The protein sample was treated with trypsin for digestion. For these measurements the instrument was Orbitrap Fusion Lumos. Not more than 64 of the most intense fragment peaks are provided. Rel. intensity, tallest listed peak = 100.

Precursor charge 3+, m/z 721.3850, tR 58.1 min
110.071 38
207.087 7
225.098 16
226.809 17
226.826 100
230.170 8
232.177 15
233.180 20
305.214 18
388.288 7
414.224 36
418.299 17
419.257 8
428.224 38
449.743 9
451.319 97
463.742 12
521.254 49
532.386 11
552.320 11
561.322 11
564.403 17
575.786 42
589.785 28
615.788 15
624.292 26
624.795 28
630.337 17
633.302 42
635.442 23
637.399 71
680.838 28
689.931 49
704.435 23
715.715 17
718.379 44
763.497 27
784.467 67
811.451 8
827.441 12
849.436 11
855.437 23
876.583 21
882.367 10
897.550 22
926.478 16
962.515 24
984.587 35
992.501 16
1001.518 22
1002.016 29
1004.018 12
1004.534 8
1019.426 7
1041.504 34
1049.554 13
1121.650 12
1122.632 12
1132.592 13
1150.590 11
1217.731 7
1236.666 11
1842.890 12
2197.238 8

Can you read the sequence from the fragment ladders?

Given a precursor m/z of 721.3850 and a charge of 3+, the neutral mass equals 2161.133 Da.

y ions, from the C-terminus, starting at water plus a proton (19.018):
y1 451.319: +432.301 = K(+304.21)
y2 637.399: +186.080 = W
y3 784.467: +147.068 = F
y4 897.550: +113.083 = L/I
y5 984.587: +87.037 = S
y6 1121.650: +137.063 = H
y7 1236.666: +115.016 = a gap consistent with D
Final y -> MH+: 925.47 = residues left unassigned

b ions: N-terminus first, starting mass one proton (1.007):
b1 419.257: +418.250 = N with the terminal +304.21
b ion 718.379: +299.122 = residues left unassigned
b ion 855.437: +137.058 = H
b ion 926.478: +71.041 = A
b ion 1041.504: +115.026 = a gap consistent with D

The steps fix (tmtpro)-N[299.122 Da]HA[115.026 Da]HSLFWK(tmtpro), where a mass stands for residues that they leave open. Any L could be I.

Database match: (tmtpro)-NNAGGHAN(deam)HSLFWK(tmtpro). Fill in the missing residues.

- NAGG: calculated 299.123, observed 299.122
- N(deam): calculated 115.027, observed 115.026
Calculated mass 2161.131 Da; observed 2161.133 Da.

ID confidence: 0.99
Peaks accounted for: 110.071 imm. H, 207.087 internal HS-H2O, 225.098 internal HS, 305.214 cleaved tag, 419.257 b1, 428.224 b6^2, 451.319 y1, 463.742 b7^2, 521.254 b8^2, 552.320 y6-H2O^2, 561.322 y6^2, 589.785 b9^2, 624.292 b10-H2O^2, 624.795 b10-H2O^2 M+1, 633.302 b10^2, 637.399 y2, 680.838 b11-H2O^2, 715.715 parent-NH3^3, 718.379 b5, 784.467 y3, 827.441 a6, 855.437 b6, 897.550 y4, 926.478 b7, 984.587 y5, 1041.504 b8, 1121.650 y6, 1236.666 y7